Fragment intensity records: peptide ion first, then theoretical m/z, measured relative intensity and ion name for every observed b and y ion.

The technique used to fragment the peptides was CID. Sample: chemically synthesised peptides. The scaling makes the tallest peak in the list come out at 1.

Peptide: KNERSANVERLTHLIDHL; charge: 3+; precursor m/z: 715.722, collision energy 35
243.145|0.01 [b2]
249.140|0.01 [y4^2]
264.648|0.01 [b4^2]
269.161|0.07 [y2]
305.682|0.01 [y5^2]
308.164|0.01 [b5^2]
372.188|0.01 [b3]
374.211|0.01 [y6^2]
384.188|0.05 [y3]
450.238|0.01 [b8^2]
481.277|0.01 [y8^2]
497.272|0.03 [y4]
528.289|0.01 [b4]
559.327|0.03 [y9^2]
592.810|0.03 [b10^2]
610.356|0.03 [y5]
615.321|0.01 [b5]
673.383|0.03 [y11^2]
686.358|0.02 [b6]
699.876|0.05 [b12^2]
730.404|0.01 [y12^2]
747.415|0.02 [y6]
765.923|0.01 [y13^2]
768.406|0.11 [b13^2]
800.401|0.01 [b7]
809.439|0.01 [y14^2]
824.948|0.17 [b14^2]
848.462|0.01 [y7]
881.490|0.46 [b15^2]
887.490|0.04 [y15^2]
899.469|0.01 [b8]
939.003|1.00 [b16^2]
952.011|0.01 [y16^2]
961.547|0.01 [y8]
1007.532|0.06 [b17^2]
1009.032|0.05 [y17^2]
1028.512|0.03 [b9]
1117.648|0.01 [y9]
1184.613|0.01 [b10]
1246.690|0.01 [y10]
1345.759|0.01 [y11]
1617.871|0.01 [y14]

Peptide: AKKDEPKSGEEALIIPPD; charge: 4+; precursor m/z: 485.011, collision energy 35
200.139|0.01 [b2]
222.134|0.01 [b4^2]
223.790|0.01 [b6^3]
231.098|0.12 [y2]
266.489|0.01 [b7^3]
295.499|0.01 [b8^3]
314.507|0.01 [b9^3]
328.150|0.79 [y3]
328.234|0.79 [b3]
357.521|0.01 [b10^3]
399.229|0.01 [b7^2]
400.535|0.02 [b11^3]
424.214|0.15 [b12^3]
441.234|0.10 [y4]
443.261|0.01 [b4]
461.909|0.34 [b13^3]
471.256|0.05 [b9^2]
499.603|0.47 [b14^3]
537.298|0.96 [b15^3]
554.318|0.08 [y5]
569.649|0.24 [b16^3]
572.304|0.02 [b5]
579.968|0.01 [y16^3]
600.299|0.04 [b11^2]
602.000|0.08 [b17^3]
622.667|0.01 [y17^3]
634.840|0.02 [y12^2]
635.817|0.33 [b12^2]
667.403|0.03 [y6]
669.357|0.02 [b6]
683.367|0.01 [y13^2]
692.359|0.39 [b13^2]
738.440|0.01 [y7]
747.888|0.01 [y14^2]
748.901|1.00 [b14^2]
797.452|0.02 [b7]
805.401|0.12 [y15^2]
805.443|0.12 [b15^2]
853.970|0.01 [b16^2]
867.482|0.01 [y8]
869.449|0.01 [y16^2]
902.496|0.01 [b17^2]
933.496|0.01 [y17^2]
996.525|0.01 [y9]
1053.546|0.01 [y10]

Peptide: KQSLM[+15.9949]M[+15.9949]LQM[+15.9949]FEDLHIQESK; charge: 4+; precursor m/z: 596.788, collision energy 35
172.600|0.01 [b3^2]
182.097|0.01 [y3^2]
229.142|0.01 [b4^2]
234.145|0.09 [y2]
246.127|0.01 [y4^2]
257.161|0.04 [b2]
285.496|0.01 [y7^3]
302.660|0.08 [b5^2]
302.669|0.08 [y5^2]
323.838|0.01 [y8^3]
344.193|0.04 [b3]
363.187|0.01 [y3]
371.198|0.04 [y6^2]
376.177|0.17 [b6^2]
427.740|0.48 [y7^2]
432.720|0.22 [b7^2]
457.277|0.11 [b4]
464.887|0.08 [y11^3]
485.254|0.04 [y8^2]
491.246|0.04 [y4]
496.749|0.24 [b8^2]
507.573|0.16 [y12^3]
545.268|0.12 [y13^3]
549.775|0.07 [y9^2]
570.267|0.28 [b9^2]
604.312|0.10 [b5]
604.330|0.10 [y5]
623.309|0.22 [y10^2]
643.291|0.19 [y15^3]
643.801|0.19 [b10^2]
674.655|0.07 [b16^3]
680.986|0.06 [y16^3]
696.827|1.00 [y11^2]
708.322|0.05 [b11^2]
709.997|0.18 [y17^3]
717.669|0.05 [b17^3]
741.389|0.04 [y6]
746.680|0.06 [b18^3]
751.348|0.21 [b6]
752.683|0.70 [y18^3]
760.856|0.67 [y12^2]
765.836|0.28 [b12^2]
817.398|0.15 [y13^2]
822.378|0.04 [b13^2]
854.473|0.01 [y7]
864.432|0.09 [b7]
890.907|0.11 [b14^2]
890.916|0.11 [y14^2]
947.449|0.01 [b15^2]
969.500|0.01 [y8]
992.490|0.03 [b8]
1011.478|0.01 [b16^2]
1064.492|0.01 [y17^2]
1076.000|0.01 [b17^2]
1119.516|0.01 [b18^2]
1245.611|0.01 [y10]

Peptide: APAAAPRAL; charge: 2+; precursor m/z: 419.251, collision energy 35
132.102|0.01 [y1]
169.097|0.26 [b2]
203.139|0.01 [y2]
228.650|0.01 [y4^2]
240.134|0.28 [b3]
264.169|0.04 [y5^2]
299.687|0.01 [y6^2]
311.171|0.31 [b4]
318.185|0.02 [b7^2]
335.206|0.08 [y7^2]
353.703|0.05 [b8^2]
359.240|0.01 [y3]
382.208|0.49 [b5]
383.732|1.00 [y8^2]
456.293|0.84 [y4]
479.261|0.01 [b6]
527.330|0.60 [y5]
598.367|0.42 [y6]
635.362|0.01 [b7]
669.404|0.64 [y7]
706.399|0.01 [b8]
766.457|0.01 [y8]

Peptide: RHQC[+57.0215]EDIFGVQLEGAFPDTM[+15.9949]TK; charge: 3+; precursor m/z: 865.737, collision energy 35
248.160|0.01 [y2]
291.632|0.01 [b4^2]
294.167|0.01 [b2]
306.139|0.01 [y5^2]
356.153|0.01 [b5^2]
395.196|0.01 [y3]
413.667|0.02 [b6^2]
422.226|0.01 [b3]
428.199|0.01 [y7^2]
470.209|0.01 [b7^2]
492.229|0.01 [y9^2]
496.244|0.03 [y4]
543.743|0.02 [b8^2]
572.254|0.07 [b9^2]
582.257|0.02 [b4]
611.271|0.02 [y5]
613.292|0.02 [y11^2]
621.788|0.11 [b10^2]
677.321|0.06 [y12^2]
685.817|0.08 [b11^2]
708.323|0.48 [y6]
711.299|0.03 [b5]
742.359|0.15 [b12^2]
755.366|0.03 [y14^2]
806.880|0.62 [b13^2]
826.326|0.05 [b6]
835.391|0.27 [b14^2]
855.392|0.28 [y7]
870.910|0.04 [b15^2]
885.443|0.01 [y16^2]
926.429|0.07 [y8]
939.410|0.05 [b7]
942.956|0.01 [y17^2]
944.444|1.00 [b16^2]
983.450|0.24 [y9]
992.970|0.02 [b17^2]
1007.477|0.02 [y18^2]
1086.479|0.06 [b8]
1087.493|0.04 [y19^2]
1101.008|0.03 [b19^2]
1112.493|0.17 [y10]
1143.500|0.04 [b9]
1151.522|0.02 [y20^2]
1174.525|0.05 [b20^2]
1225.049|0.02 [b21^2]
1225.577|0.11 [y11]
1242.568|0.06 [b10]
1353.635|0.03 [y12]
1370.627|0.02 [b11]
1452.704|0.01 [y13]
1483.711|0.01 [b12]
1509.725|0.01 [y14]
1612.754|0.01 [b13]
1656.794|0.01 [y15]

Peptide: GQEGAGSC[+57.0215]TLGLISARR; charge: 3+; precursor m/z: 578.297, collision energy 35
166.114|0.01 [y2^2]
175.119|0.01 [y1]
186.087|0.07 [b2]
245.148|0.01 [y4^2]
315.130|0.06 [b3]
331.220|0.01 [y2]
358.232|0.01 [y6^2]
372.151|0.01 [b4]
386.743|0.01 [y7^2]
402.257|0.01 [y3]
443.188|0.05 [b5]
443.285|0.05 [y8^2]
489.289|0.01 [y4]
493.809|0.01 [y9^2]
500.210|0.02 [b6]
587.242|0.01 [b7]
602.373|0.01 [y5]
617.340|0.06 [y11^2]
645.851|0.42 [y12^2]
681.370|0.11 [y13^2]
709.880|0.60 [y14^2]
715.457|0.01 [y6]
747.273|0.01 [b8]
772.479|0.01 [y7]
774.402|1.00 [y15^2]
779.886|0.01 [b16^2]
838.431|0.01 [y16^2]
848.320|0.01 [b9]
885.563|0.01 [y8]
961.404|0.01 [b10]
986.611|0.01 [y9]
1018.426|0.01 [b11]
1131.510|0.01 [b12]
1233.673|0.01 [y11]
1244.594|0.01 [b13]
1290.695|0.01 [y12]
1331.626|0.01 [b14]

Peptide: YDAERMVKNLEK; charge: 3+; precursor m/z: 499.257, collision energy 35
147.113|0.03 [y1]
195.123|0.01 [y3^2]
252.145|0.01 [y4^2]
276.155|0.02 [y2]
279.098|0.14 [b2]
316.192|0.01 [y5^2]
318.143|0.01 [b5^2]
350.135|0.02 [b3]
365.727|0.01 [y6^2]
383.663|0.01 [b6^2]
389.239|0.01 [y3]
431.247|0.01 [y7^2]
433.197|0.04 [b7^2]
479.177|0.03 [b4]
503.282|0.01 [y4]
509.297|0.08 [y8^2]
554.266|0.03 [b9^2]
573.819|0.06 [y9^2]
609.337|1.00 [y10^2]
631.377|0.07 [y5]
635.278|0.02 [b5]
666.851|0.80 [y11^2]
675.330|0.17 [b11^2]
730.446|0.01 [y6]
766.319|0.03 [b6]
861.486|0.01 [y7]
865.387|0.12 [b7]
993.482|0.01 [b8]
1017.587|0.01 [y8]
1107.525|0.01 [b9]
1220.609|0.01 [b10]